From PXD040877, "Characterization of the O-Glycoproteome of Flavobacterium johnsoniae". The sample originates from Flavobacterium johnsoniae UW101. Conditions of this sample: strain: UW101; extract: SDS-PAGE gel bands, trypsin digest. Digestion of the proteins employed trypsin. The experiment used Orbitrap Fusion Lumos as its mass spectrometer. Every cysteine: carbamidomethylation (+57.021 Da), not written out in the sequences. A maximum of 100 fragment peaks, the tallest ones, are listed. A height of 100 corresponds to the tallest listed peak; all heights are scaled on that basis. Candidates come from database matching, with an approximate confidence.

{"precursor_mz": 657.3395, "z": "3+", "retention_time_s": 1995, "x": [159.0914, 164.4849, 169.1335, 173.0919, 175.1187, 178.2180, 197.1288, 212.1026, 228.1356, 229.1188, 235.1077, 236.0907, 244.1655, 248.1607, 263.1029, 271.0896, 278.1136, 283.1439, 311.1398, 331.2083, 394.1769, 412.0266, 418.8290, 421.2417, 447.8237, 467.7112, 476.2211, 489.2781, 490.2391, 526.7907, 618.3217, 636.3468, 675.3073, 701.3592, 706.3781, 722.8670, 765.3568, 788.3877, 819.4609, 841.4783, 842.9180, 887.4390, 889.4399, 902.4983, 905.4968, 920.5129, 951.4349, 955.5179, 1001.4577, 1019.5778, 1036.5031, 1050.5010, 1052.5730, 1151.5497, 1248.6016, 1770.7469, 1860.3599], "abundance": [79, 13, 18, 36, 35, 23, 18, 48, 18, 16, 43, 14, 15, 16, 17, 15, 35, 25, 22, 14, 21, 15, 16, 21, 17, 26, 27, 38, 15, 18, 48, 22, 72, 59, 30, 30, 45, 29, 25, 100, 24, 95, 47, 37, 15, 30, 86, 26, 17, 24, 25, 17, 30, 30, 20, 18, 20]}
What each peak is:
y1 175.1187
y4 489.2781
y5 618.3217
y6 765.3568
y7 951.4349
y7²⁺ 476.2211
y8 1050.5010
y9 1151.5497
y13²⁺ 842.9180
b2 173.0919
b6 706.3781
b7 819.4609
b8 920.5129
b9 1019.5778
y6-CH4SO 701.3592
y7-CH4SO 887.4390
y7-NH3²⁺ 467.7112
b8-H2O 902.4983
b15-H2O²⁺ 889.4399
immonium W 159.0914
Call: TAIKEYLTVWM(ox)EEGKR
Conf.: 0.99
Formula: C88H140N22O27S; Calculated mass: 1968.9979 Da; Error: -0.6 ppm; Species: Flavobacterium johnsoniae
Another precursor seems to contribute: YNFTIGGDDGVR, 2+, precursor 657.31. Ions: b2 278.1136, y3 331.2083, y7 675.3073, y8 788.3877, y10 1036.5031